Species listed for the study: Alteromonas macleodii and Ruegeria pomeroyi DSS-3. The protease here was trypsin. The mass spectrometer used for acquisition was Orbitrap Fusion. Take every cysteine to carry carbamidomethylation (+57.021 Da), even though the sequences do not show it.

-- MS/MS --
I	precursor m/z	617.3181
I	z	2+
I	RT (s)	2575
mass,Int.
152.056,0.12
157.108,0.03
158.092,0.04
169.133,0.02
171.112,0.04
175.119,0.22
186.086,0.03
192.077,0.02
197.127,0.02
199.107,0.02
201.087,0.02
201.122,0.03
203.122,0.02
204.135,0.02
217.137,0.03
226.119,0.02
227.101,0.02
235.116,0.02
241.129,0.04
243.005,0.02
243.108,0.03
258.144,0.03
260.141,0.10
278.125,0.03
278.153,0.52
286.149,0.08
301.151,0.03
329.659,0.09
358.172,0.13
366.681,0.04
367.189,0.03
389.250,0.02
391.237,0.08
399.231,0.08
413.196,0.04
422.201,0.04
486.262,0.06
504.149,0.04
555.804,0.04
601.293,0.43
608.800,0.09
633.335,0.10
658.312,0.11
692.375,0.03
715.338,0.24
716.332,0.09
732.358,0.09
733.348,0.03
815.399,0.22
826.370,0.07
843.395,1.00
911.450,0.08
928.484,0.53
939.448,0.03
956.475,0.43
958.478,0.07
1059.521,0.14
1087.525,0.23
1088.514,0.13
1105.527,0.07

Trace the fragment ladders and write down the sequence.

The neutral mass of the precursor (m/z 617.3181, 2+) is 1232.622 Da.

From the C-terminus, the y series, with water plus one proton (19.018) as its origin:
y2 278.153: +259.135 = a gap consistent with K + M
y3 391.237: +113.084 = L/I
y 633.335: +242.098 = a gap consistent with N + Q
End of the y ladder to MH+: 600.29 = an unassigned stretch

b ladder from the N-terminus, baseline proton = 1.007:
b2 286.149: +285.142 = a gap consistent with E + R, or V + W
b3 399.231: +113.082 = L/I
b4 486.262: +87.031 = S
b5 601.293: +115.031 = D
b6 658.312: +57.019 = G
b7 715.338: +57.026 = G
b8 843.395: +128.057 = Q
b9 956.475: +113.080 = L/I
b10 1087.525: +131.050 = M
Last b -> MH+ - H2O (whole peptide): 128.09 = K

Partial sequence: (285.142 Da)LSDGGQLMK. Read L as L or I.

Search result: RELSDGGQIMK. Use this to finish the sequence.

285.142 = RE (calculated 285.144)
Peptide mass: 1232.618 Da (calculated).

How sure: very strong, 99%
Fragment matches:
| m/z | ion |
|---|---|
| 158.092 | int GQ-CO |
| 186.086 | int GQ |
| 201.122 | int LS |
| 243.108 | int GGQ |
| 260.141 | y2-H2O |
| 278.153 | y2 |
| 286.149 | b2 |
| 301.151 | b5^2 |
| 329.659 | b6^2 |
| 358.172 | b7^2 |
| 391.237 | y3 |
| 399.231 | b3 |
| 413.196 | b8-H2O^2 |
| 422.201 | b8^2 |
| 486.262 | b4 |
| 601.293 | b5 |
| 608.800 | parent-NH3^2 |
| 633.335 | y6 |
| 658.312 | b6 |
| 715.338 | b7 |
| 815.399 | a8 |
| 826.370 | b8-NH3 |
| 843.395 | b8 |
| 928.484 | a9 |
| 939.448 | b9-NH3 |
| 956.475 | b9 |
| 1059.521 | y10-H2O |
| 1087.525 | b10 |